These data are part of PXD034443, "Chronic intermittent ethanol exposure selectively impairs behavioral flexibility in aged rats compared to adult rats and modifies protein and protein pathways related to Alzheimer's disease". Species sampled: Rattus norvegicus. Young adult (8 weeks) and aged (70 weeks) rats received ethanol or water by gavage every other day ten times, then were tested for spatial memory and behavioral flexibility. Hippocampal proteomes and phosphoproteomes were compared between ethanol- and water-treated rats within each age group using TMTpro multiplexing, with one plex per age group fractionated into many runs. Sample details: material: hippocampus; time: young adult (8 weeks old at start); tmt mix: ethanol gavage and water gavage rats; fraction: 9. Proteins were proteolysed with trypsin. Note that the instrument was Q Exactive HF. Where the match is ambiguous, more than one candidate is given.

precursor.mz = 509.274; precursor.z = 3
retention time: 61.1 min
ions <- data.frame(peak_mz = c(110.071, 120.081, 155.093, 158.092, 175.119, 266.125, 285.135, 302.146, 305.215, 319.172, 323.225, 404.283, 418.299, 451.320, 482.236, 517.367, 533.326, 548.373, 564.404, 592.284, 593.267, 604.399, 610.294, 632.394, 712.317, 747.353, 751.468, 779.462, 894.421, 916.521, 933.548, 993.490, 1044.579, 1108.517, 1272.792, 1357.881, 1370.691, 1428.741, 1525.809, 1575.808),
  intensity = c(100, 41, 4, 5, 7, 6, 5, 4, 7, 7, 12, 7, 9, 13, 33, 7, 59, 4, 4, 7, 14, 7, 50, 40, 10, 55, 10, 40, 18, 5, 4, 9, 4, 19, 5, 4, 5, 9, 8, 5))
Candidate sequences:
- (+304.21)-IDVFHQYSGR	0.99
Chemical formula: C63[13C]7H105N17[15N]2O19
Calculated mass: 1524.8010 Da
Share of listed intensity explained: 86%
Cleavages seen: 8 of 9
Precursor neutral mass: 1524.800 Da
Specificity: one end was not made by the enzyme
What each peak is: 110.071 Imm-H, 533.326 b2, 747.353 y6, 610.294 y5, 120.081 Imm-F, 632.394 b3, 779.462 b4, 482.236 y4, 1108.517 y9, 894.421 y7, 593.267 y5-NH3, 751.468 a4, 993.490 y8, 418.299 b1, 1525.809 precursor, 319.172 y3, 175.119 y1, 305.215 intact tag, 592.284 y5-H2O, 604.399 a3, 266.125 int. HQ, 158.092 y1-NH3, 916.521 b5, 285.135 int. FH, 1044.579 b6, 302.146 y3-NH3